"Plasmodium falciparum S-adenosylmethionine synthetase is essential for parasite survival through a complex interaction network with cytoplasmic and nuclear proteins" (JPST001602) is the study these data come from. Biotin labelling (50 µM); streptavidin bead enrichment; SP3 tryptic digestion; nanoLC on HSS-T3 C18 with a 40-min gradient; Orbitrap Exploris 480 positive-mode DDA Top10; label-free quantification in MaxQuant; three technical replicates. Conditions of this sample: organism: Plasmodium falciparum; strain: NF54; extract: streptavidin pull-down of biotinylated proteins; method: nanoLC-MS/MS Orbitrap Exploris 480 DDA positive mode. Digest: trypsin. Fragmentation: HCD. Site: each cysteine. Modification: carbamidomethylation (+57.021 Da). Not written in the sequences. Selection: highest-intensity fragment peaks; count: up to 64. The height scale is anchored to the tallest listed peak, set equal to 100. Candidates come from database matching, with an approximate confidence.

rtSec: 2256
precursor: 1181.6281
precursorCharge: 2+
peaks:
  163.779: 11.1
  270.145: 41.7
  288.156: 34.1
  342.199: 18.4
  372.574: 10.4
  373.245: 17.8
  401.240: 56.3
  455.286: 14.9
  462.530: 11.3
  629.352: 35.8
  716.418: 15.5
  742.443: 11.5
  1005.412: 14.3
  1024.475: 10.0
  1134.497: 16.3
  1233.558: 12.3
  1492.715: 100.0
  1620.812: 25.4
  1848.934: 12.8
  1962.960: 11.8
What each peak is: 716.418 [y6]; 1492.715 [y13]; 1620.812 [y14]; 1848.934 [y16]; 288.156 [b3]; 401.240 [b4]; 629.352 [b6]; 742.443 [b7]; 270.145 [b3-H2O]; 373.245 [a4]; 455.286 [internal-LIID]
Match: SSLIIDIKPYGENTDLDEVLK 0.90
Mods: none
Formula: C105H172N24O37
Monoisotopic mass: 2361.2315 Da
Share of listed intensity explained: 76%
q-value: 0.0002
Precursor neutral mass: 2361.242 Da